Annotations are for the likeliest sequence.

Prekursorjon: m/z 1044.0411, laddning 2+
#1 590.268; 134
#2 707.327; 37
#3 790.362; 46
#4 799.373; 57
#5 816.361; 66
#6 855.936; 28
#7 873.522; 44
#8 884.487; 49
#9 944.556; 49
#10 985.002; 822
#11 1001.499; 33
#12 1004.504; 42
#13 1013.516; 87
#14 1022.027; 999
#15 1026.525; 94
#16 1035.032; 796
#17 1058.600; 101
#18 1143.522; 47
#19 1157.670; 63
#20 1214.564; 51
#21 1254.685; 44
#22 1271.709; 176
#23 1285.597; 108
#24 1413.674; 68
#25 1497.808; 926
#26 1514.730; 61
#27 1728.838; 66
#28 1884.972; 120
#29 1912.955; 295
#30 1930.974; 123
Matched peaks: {"b5": 590.268, "b13^2": 707.327, "b15-H2O^2": 799.373, "b7": 816.361, "y8": 873.522, "y17^2": 884.487, "y9": 944.556, "y18-NH3^2": 985.002, "parent-H2O^2": 1035.032, "y10": 1058.600, "b10": 1143.522, "y11": 1157.670, "b11": 1214.564, "y12-NH3": 1254.685, "y12": 1271.709, "b12": 1285.597, "b13": 1413.674, "y14": 1497.808, "b16": 1728.838, "a18": 1884.972, "b18": 1912.955}
Peptide candidates:
1. TW(+31.99)GGRPENVNAAQTTLLAR (very likely)
Mods: dioxidation on W2; Chemical formula: C88H143N29O30; Error: +5.8 ppm; Share of listed intensity explained: 73%; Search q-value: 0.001; Source protein: Fructose-bisphosphate aldolase 2, chloroplastic (FBA2, Q944G9); Position in protein: 348-366; Precursor neutral mass: 2086.068 Da; Order taken from the database: T1-W2, G3-R5, P6-E7, T14-L16, L17-A18

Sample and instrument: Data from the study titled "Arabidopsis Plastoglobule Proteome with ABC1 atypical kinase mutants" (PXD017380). Species: Arabidopsis thaliana. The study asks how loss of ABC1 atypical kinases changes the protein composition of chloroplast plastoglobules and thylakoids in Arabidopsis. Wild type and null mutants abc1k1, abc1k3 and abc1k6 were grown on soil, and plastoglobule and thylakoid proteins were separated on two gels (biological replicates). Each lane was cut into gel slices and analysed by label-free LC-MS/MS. Recorded for this sample: strain: Col-0; time: 2.5 weeks growth; medium: soil, 16 hour photoperiod. Proteolytic enzyme: trypsin. Instrument used: Q Exactive.